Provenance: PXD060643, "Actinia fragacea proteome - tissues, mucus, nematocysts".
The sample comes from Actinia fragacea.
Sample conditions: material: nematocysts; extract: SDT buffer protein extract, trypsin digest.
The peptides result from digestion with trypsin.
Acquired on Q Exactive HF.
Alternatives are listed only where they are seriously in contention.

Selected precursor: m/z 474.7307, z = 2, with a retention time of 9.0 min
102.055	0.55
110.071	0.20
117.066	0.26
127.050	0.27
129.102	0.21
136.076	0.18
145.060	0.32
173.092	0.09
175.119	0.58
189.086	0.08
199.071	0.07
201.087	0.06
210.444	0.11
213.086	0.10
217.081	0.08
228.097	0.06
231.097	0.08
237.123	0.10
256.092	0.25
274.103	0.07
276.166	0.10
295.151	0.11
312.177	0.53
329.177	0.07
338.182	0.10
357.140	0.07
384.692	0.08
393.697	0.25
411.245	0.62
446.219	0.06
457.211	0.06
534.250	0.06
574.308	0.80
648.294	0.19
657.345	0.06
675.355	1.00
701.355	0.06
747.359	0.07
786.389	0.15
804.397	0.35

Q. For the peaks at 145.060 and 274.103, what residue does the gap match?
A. Gap 129.043: glutamate (E), residue mass 129.043.

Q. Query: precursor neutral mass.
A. Neutral mass = 2 × (m/z − 1.00728) = 947.447 Da.

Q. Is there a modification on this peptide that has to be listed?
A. None.

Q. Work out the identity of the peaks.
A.
175.119: y1+
312.177: y2+
411.245: y3+
574.308: y4+
675.355: y5+
338.182: y5++
804.397: y6+
446.219: y7++
145.060: b2+
274.103: b3+
295.151: y2-NH3+
657.345: y5-H2O+
329.177: y5-H2O++
786.389: y6-H2O+
393.697: y6-H2O++
127.050: b2-H2O+
256.092: b3-H2O+
357.140: b4-H2O+
117.066: a2+
189.086: int(SE-CO)
199.071: int(SE-H2O)
213.086: int(ET-H2O)
217.081: int(SE)
231.097: int(ET)
102.055: imm(E)
110.071: imm(H)
136.076: imm(Y)

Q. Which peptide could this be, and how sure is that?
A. GSETYVHR (99%)

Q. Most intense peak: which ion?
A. The ion observed at m/z 675.355 is y5+. It represents the last 5 residues (TYVHR), charge 1+.